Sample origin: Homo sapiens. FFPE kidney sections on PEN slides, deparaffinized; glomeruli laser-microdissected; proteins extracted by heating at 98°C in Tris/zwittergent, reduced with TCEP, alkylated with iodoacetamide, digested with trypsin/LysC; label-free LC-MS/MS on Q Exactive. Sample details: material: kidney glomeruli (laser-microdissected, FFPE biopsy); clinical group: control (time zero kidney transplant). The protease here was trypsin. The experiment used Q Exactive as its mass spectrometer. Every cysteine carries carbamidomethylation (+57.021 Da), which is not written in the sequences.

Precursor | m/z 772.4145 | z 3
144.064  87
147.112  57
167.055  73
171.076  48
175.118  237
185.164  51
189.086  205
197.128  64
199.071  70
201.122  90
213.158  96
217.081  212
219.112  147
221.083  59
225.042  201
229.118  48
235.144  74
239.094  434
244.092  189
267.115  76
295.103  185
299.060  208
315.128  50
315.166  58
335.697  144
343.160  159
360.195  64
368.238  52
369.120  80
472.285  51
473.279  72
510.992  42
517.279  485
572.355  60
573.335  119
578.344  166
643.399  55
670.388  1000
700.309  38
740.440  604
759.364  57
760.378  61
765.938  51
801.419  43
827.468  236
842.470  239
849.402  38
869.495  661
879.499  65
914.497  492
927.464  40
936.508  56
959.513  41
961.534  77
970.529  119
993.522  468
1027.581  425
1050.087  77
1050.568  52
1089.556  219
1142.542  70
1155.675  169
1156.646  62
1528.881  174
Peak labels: y1 175.12 | a2 189.09 | b2-H2O 199.07 | b2 217.08 | int(LDN) 343.16 | y3 360.20 | y4 473.28 | y5 572.36 | y11++ 578.34 | y7 740.44 | y8 827.47 | y9 914.50 | y18-CH4SO++ 961.53 | y18++ 993.52 | y10 1027.58 | y19++ 1050.09 | b10-H2O 1142.54 | y11 1155.68 | y14 1528.88
Candidates, best first: {"DTLDNDIM[+15.9949]LIKLSSPAVINAR": "very strong, 99%"}
Modified residues: oxidation on M8; Elemental formula: C99H171N27O34S; Precursor mass error: +0.6 ppm; Share of listed intensity explained: 40%; Bonds covered: 12 of 20; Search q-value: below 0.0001; From protein: Trypsin-3 (PRSS3, P35030); Location: 159-179; Organism: Homo sapiens; Observed mass: 2314.222 Da; Order not fixed by the main ion series: D1-T2, D4-I7, M8-I10, P15-A16, N19-A20